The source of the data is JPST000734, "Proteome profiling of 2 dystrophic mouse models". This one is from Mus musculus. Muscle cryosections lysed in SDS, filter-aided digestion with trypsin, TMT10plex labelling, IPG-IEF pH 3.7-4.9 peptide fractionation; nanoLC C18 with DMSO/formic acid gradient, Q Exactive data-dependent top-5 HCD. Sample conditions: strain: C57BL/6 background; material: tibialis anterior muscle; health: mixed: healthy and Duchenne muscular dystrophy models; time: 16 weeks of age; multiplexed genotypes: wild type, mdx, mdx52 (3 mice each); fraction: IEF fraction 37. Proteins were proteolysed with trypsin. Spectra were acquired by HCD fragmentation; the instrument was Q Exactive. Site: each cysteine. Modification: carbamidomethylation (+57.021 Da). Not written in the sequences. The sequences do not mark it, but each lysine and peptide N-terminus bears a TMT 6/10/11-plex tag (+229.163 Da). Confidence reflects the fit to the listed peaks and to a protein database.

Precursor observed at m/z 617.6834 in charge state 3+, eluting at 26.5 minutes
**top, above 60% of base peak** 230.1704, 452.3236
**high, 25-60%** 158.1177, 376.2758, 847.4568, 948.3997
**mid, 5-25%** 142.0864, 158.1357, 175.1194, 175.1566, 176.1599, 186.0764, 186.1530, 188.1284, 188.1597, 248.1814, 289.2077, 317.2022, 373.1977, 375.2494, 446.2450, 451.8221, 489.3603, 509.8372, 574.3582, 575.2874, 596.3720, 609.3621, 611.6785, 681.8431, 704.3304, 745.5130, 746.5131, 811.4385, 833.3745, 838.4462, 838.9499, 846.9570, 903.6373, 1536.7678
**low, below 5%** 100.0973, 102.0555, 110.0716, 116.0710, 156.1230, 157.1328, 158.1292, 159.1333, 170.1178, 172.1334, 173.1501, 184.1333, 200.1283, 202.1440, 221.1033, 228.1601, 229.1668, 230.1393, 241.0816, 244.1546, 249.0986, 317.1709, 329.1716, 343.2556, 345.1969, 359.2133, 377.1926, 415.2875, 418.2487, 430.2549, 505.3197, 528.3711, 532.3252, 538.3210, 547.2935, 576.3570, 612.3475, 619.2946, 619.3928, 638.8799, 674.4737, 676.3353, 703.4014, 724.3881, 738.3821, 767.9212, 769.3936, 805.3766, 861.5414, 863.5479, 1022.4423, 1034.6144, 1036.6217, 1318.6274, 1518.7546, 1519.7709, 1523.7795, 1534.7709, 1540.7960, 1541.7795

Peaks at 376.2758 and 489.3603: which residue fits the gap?
A gap of 113.0845 fits leucine or isoleucine (L/I), residue mass 113.0841.

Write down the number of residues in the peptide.
Its length is 10 residues.

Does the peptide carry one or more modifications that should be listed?
No modifications to list.

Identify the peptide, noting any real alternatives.
SEEEEDGKLK
Assignment confidence: firm, 99%

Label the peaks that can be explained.
102.0555 -> immonium E | 230.1704 -> whole tag | 289.2077 -> a1 | 317.2022 -> b1 | 376.2758 -> y1 | 418.2487 -> a2 | 446.2450 -> b2 | 452.3236 -> y4^2 | 489.3603 -> y2 | 509.8372 -> y5^2 | 528.3711 -> internal GKL | 547.2935 -> a3 | 574.3582 -> y6^2 | 575.2874 -> b3 | 611.6785 -> precursor-H2O^3 | 638.8799 -> y7^2 | 676.3353 -> a4 | 681.8431 -> b8^2 | 703.4014 -> y8^2 | 704.3304 -> b4 | 738.3821 -> b9^2 | 767.9212 -> y9^2 | 805.3766 -> a5 | 833.3745 -> b5 | 903.6373 -> y4 | 948.3997 -> b6

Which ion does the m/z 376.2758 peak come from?
Peak m/z 376.2758 -> y1: the last residue (K), charge 1+.

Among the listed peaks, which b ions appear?
b1, b2, b3, b4, b5, b6, b8 and b9.

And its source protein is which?
DNA topoisomerase 1 (Top1, Q04750), residues 167 to 176.

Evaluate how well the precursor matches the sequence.
Using the theoretical m/z of 617.6820, one obtains an error of +2.3 ppm.